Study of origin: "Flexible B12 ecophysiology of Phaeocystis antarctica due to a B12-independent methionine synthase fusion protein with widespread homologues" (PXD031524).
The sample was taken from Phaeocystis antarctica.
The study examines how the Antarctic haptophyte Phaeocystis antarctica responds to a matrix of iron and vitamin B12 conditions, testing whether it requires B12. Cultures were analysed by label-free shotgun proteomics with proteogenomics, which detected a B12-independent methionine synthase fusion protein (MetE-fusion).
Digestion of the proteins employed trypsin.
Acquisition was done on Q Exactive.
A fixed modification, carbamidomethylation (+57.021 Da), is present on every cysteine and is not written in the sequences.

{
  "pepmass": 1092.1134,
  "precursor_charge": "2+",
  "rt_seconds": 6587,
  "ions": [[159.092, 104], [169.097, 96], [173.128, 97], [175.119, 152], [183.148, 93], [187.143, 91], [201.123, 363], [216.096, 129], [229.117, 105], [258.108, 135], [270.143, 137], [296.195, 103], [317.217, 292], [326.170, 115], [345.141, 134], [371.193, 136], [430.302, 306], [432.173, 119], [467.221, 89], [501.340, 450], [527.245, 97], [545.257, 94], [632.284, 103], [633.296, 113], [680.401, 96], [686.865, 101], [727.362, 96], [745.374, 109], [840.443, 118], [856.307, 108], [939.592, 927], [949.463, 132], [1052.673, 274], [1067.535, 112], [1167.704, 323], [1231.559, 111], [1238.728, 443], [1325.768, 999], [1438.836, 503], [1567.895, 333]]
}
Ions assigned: 173.13 is a2, 201.12 is b2, 216.10 is SQ internal, 229.12 is DL internal, 258.11 is QE internal, 296.20 is b3-H2O, 317.22 is y3, 326.17 is DLP internal, 345.14 is SQE internal, 371.19 is QEL internal, 430.30 is y4, 432.17 is SSQE internal, 501.34 is y5, 727.36 is b7-H2O, 745.37 is b7, 840.44 is b8-H2O, 939.59 is y9, 1052.67 is y10, 1167.70 is y11, 1238.73 is y12, 1325.77 is y13, 1438.84 is y14, 1567.90 is y15
Proposed sequence: ISLSSQELSADLPDLLALGIK
Estimated confidence: 99%
Mods: none
Theoretical neutral mass: 2182.2097 Da
Explained intensity: 78%
Taxon: Phaeocystis antarctica
Neutral mass: 2182.212 Da